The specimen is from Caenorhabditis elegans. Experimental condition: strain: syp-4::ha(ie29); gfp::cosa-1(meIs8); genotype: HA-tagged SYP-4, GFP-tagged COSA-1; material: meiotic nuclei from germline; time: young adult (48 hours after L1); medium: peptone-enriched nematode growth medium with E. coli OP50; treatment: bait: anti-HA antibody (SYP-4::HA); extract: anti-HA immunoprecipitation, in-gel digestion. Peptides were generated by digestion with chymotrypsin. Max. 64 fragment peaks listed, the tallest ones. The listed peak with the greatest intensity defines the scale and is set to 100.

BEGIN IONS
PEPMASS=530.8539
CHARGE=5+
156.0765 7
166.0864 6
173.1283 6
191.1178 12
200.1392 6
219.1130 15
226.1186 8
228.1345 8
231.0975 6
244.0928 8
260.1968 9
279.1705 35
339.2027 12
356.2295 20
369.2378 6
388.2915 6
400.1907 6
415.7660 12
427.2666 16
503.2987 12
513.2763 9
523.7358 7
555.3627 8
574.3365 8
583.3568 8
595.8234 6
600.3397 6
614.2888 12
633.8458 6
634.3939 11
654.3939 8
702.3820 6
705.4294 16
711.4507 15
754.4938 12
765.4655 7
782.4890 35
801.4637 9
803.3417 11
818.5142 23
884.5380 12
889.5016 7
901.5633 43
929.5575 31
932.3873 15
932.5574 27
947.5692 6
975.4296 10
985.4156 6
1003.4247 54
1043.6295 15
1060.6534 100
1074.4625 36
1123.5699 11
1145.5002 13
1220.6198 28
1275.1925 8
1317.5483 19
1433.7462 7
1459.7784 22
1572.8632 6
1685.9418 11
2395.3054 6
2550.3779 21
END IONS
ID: GDQHHLDEAAAGDIPSM[Oxidation]SADDLKKL
Certainty: fairly confident
Other candidates: none close
Modifications: oxidation on M17 | Theoretical neutral mass: 2649.2341 Da | Precursor error: -0.4 ppm | Bonds covered: 11 of 24 | Observed mass: 2649.233 Da
Marked peaks:
244.0928	int(AGD)
260.1968	y2
388.2915	y3
803.3417	b7
889.5016	y8
932.3873	b8
975.4296	a9
985.4156	b9-H2O
1003.4247	b9
1074.4625	b10
1123.5699	y10
1145.5002	b11
1220.6198	y11
1317.5483	b13